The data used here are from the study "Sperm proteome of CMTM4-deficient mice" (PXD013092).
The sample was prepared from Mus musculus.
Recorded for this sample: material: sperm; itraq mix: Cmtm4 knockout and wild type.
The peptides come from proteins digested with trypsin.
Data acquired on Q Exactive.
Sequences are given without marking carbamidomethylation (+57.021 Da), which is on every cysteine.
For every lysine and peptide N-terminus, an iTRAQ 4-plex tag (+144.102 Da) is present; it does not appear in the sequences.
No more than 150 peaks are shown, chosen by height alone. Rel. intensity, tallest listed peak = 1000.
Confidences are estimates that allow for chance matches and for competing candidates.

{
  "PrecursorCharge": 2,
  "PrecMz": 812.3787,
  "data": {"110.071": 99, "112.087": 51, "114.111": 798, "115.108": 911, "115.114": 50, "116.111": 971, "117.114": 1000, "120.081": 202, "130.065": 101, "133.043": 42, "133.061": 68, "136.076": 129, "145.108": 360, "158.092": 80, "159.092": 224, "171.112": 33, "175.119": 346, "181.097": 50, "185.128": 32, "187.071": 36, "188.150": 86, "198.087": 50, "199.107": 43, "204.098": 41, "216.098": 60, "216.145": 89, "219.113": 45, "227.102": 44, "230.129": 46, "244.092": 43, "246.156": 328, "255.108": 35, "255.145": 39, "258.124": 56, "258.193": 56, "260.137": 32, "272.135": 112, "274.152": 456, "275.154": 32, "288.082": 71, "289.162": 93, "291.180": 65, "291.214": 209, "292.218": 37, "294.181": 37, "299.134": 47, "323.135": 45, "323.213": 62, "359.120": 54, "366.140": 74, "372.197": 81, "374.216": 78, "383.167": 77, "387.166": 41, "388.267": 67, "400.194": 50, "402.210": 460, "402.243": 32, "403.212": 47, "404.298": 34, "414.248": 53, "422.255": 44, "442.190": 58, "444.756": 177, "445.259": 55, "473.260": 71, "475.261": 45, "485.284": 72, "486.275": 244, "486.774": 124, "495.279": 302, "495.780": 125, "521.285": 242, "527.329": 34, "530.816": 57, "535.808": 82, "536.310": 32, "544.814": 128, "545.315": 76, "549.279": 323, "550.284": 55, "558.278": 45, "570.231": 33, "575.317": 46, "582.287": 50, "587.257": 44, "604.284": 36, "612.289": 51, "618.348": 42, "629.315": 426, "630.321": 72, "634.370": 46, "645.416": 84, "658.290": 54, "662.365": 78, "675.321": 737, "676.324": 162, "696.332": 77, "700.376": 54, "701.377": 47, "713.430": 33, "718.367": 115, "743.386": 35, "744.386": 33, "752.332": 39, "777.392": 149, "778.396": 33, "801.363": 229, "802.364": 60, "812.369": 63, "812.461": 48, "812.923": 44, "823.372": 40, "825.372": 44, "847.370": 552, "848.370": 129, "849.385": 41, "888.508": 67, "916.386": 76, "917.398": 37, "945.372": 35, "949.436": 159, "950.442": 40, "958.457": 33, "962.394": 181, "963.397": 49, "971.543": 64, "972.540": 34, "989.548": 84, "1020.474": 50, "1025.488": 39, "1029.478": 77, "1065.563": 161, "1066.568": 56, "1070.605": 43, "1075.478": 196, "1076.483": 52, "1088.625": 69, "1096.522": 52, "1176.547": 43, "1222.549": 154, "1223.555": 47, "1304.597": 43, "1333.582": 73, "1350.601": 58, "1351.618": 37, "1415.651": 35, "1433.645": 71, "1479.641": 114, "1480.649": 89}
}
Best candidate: EQFLDGDAWT[+27.9949]NR
Confidence: 90%
Mods: formylation on T10
Molecular formula: C68[13C]3H102N19[15N]O24
Calculated monoisotopic mass: 1622.7447 Da
Share of listed intensity explained: 61%
Backbone bonds with an ion: 9 of 11
Protein: Calreticulin (Calr, P14211)
Neutral mass: 1622.743 Da
Stretches of unproven order: G6-D7, W9-T10
Annotated peaks: y1 +R 175.12 | y2 +N 289.16 | y4 +WT[+27.9949] 604.28 | y5 +A 675.32 | y7 +GD 847.37 | y8 +D 962.39 | y9 +L 1075.48 | y10 +F 1222.55 | y11 +Q 1350.60 | b1 +E 274.15 | b2 +Q 402.21 | b3 +F 549.28 | b4 +L 662.37 | b5 +D 777.39 | b7 +GD 949.44 | b8 +A 1020.47 | y1-NH3 158.09 | y2-NH3 272.14 | y3-H2O 400.19 | y4-NH3 587.26 | y5-NH3 658.29 | y6-NH3^2+ 387.17 | y8-NH3 945.37 | y11-NH3 1333.58 | a1 246.16 | a2 374.22 | a3 521.29 | a4 634.37 | DA internal 187.07 | T[+27.9949]N-CO internal 216.10 | AW-CO internal 230.13 | T[+27.9949]N internal 244.09 | AW internal 258.12 | DGD internal 288.08 | DGDA internal 359.12 | R-NH3 immonium 112.09 | F immonium 120.08 | W immonium 159.09 | tag ion 145.11 | tag reporter 114.11 | tag reporter 115.11 | tag reporter 115.11 | tag reporter 116.11 | tag reporter 117.11 | b1 13C 275.15 | b2 13C 403.21 | b3 13C 550.28 | y5 13C 676.32 | b5 13C 778.40 | y7 13C 848.37 | b7 13C 950.44 | y8 13C 963.40 | y9 13C 1076.48 | y10 13C 1223.56